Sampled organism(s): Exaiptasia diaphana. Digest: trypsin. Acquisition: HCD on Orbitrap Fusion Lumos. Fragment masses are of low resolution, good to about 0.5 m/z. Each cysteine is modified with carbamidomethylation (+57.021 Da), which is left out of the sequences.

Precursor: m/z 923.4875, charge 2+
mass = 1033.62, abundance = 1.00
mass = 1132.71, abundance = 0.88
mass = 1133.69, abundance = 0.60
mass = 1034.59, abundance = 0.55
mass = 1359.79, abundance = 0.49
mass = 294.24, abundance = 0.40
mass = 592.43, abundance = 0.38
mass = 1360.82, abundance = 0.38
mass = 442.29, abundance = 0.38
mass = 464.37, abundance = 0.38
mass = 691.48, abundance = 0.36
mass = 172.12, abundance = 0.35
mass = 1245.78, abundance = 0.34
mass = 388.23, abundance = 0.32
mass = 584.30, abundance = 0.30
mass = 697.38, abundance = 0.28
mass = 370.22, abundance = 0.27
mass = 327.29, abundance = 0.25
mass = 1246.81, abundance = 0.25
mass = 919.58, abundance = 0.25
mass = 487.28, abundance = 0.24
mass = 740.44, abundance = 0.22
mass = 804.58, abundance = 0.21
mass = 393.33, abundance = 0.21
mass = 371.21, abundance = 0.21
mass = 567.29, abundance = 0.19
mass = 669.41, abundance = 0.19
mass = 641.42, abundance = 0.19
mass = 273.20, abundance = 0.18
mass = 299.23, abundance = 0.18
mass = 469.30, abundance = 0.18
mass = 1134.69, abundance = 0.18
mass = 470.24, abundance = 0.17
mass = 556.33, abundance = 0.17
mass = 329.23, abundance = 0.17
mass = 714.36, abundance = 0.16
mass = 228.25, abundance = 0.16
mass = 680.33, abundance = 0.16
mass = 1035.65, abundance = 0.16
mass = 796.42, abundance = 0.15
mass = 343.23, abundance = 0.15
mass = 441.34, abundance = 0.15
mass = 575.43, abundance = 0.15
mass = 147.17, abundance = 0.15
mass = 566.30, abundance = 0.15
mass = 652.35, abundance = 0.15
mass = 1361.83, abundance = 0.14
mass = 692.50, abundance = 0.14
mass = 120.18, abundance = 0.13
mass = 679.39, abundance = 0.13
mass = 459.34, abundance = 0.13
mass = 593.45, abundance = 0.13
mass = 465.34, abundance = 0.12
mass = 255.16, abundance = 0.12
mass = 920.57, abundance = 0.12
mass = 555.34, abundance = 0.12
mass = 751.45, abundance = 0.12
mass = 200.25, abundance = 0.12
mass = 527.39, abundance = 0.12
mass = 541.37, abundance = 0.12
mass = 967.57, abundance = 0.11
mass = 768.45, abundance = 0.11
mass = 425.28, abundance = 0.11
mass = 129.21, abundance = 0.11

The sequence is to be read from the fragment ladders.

Precursor m/z = 923.4875, charge = 2+, neutral mass = 1844.960 Da.

y series from the C-terminal end, starting value H2O + H+ (19.018):
y1 147.17: +128.15 = K/Q
y2 294.24: +147.07 = F
y3 393.33: +99.09 = V
y4 464.37: +71.04 = A
y5 592.43: +128.06 = K/Q
y6 691.48: +99.05 = V
y7 804.58: +113.10 = L/I
y8 919.58: +115.00 = D
y9 1033.62: +114.04 = N
y10 1132.71: +99.09 = V
y11 1245.78: +113.07 = L/I
y12 1359.79: +114.01 = N
Last y -> MH+ (whole peptide): 486.18 = a stretch that the mass alone does not identify

b ions: N-terminus first, starting mass one proton (1.007):
b2 172.12: +171.11 = tentatively G + N, order unknown
b3 273.20: +101.08 = T
b4 388.23: +115.03 = D
b5 487.28: +99.05 = V
b7 714.36: +227.08 = tentatively A + R, or K/Q + V, or L/I + N, order unknown

Reading, N- to C-terminus: [171.11]TDVNLVNDLV(K/Q)AVF(K/Q) (unresolved stretches are given as masses). L = Leu or Ile.

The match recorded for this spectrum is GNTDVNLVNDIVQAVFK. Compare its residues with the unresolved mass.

171.11 Da is GN, whose residues add up to 171.064.
Peptide mass: 1844.963 Da (calculated).

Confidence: very high, 99%
Assignments:
120.18 → immonium F
129.21 → y(1)-H2O
147.17 → y(1)
172.12 → b(2)
255.16 → b(3)-H2O
273.20 → b(3)
294.24 → y(2)
370.22 → b(4)-H2O
388.23 → b(4)
393.33 → y(3)
459.34 → a(5)
464.37 → y(4)
465.34 → y(4) M+1
469.30 → b(5)-H2O
487.28 → b(5)
575.43 → y(5)-NH3
584.30 → b(6)-NH3
592.43 → y(5)
593.45 → y(5) M+1
691.48 → y(6)
692.50 → y(6) M+1
697.38 → b(7)-NH3
714.36 → b(7)
796.42 → b(8)-NH3
804.58 → y(7)
919.58 → y(8)
920.57 → y(8) M+1
1033.62 → y(9)
1034.59 → y(9) M+1
1132.71 → y(10)
1133.69 → y(10) M+1
1245.78 → y(11)
1246.81 → y(11) M+1
1359.79 → y(12)
1360.82 → y(12) M+1